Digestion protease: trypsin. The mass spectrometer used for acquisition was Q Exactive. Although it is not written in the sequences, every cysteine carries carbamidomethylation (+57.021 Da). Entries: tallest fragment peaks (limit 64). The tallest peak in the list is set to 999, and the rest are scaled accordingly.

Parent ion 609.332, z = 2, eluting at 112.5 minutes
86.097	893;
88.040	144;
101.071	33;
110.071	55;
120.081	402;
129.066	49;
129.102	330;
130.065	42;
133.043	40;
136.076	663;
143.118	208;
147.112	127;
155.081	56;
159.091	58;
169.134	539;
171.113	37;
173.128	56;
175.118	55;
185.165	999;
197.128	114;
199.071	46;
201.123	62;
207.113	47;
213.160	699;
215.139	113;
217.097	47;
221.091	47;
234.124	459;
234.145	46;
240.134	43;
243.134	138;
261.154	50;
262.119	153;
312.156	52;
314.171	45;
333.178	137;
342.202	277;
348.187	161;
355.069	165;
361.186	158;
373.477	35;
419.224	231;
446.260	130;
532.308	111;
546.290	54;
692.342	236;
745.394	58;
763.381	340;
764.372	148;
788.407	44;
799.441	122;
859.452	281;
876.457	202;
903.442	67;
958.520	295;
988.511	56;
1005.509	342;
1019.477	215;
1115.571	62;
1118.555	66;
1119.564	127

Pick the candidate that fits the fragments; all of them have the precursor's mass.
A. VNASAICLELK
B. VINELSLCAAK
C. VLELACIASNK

Answer C: VLELACIASNK. The counts of b and y ions that match are 1 for A, 3 for B and 12 for C.

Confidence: 99%
Fragment ions:
imm(L/I)	86.10
y1-H2O	129.10
imm(C(cam))	133.04
y1	147.11
a2	185.17
b2	213.16
LE-CO internal	215.14
LE internal	243.13
y2	261.15
ELA internal	314.17
b3	342.20
y3	348.19
y4	419.22
y5	532.31
y6	692.34
y7	763.38
b7	799.44
y8	876.46
y9	1005.51